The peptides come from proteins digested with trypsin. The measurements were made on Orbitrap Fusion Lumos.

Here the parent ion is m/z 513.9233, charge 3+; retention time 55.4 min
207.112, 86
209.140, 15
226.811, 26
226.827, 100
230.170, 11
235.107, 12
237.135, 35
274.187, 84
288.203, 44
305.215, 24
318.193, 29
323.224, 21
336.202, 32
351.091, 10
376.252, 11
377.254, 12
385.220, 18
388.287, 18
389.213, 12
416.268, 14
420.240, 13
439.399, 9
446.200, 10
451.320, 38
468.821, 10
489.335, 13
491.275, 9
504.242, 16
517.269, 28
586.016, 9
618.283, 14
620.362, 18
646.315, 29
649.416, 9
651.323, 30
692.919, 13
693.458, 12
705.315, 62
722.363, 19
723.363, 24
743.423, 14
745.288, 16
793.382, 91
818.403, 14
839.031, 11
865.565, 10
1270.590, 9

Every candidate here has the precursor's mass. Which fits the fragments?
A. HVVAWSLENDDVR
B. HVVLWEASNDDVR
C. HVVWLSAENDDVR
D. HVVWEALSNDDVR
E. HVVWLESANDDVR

Option D, HVVWEALSNDDVR. b and y ions matched to peaks: 6 for A, 8 for B, 7 for C, 10 for D and 7 for E.

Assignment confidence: 0.99
Fragment matches:
y2: 274.187
y3: 389.213
y4: 504.242
y5: 618.283
y6: 705.315
y7: 818.403
b2: 237.135
b3: 336.202
b5: 651.323
b6: 722.363
b3-H2O: 318.193
a2: 209.140
int(VVW): 385.220